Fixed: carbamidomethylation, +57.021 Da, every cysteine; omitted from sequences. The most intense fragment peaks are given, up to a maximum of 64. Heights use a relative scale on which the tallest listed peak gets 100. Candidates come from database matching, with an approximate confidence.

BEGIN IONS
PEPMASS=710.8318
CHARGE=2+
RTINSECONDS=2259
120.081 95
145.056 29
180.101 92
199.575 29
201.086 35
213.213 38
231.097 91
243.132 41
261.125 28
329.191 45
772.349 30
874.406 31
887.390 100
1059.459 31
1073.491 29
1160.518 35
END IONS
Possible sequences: {"NREAETADTATEL": "90%"}
Mods: none
Chemical formula: C56H93N17O26
Precursor mass error: +0.9 ppm
Explained intensity: 30%
Cleavages seen: 4 of 12
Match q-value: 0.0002
Ions assigned: 243.132 [y2-H2O]; 772.349 [b7]; 887.390 [b8]; 1059.459 [b10]; 1160.518 [b11]

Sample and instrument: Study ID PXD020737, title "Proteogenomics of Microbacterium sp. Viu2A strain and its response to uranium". In terms of species, the sample is from Microbacterium sp. Proteolytic enzyme: trypsin. Instrument used: Q Exactive HF.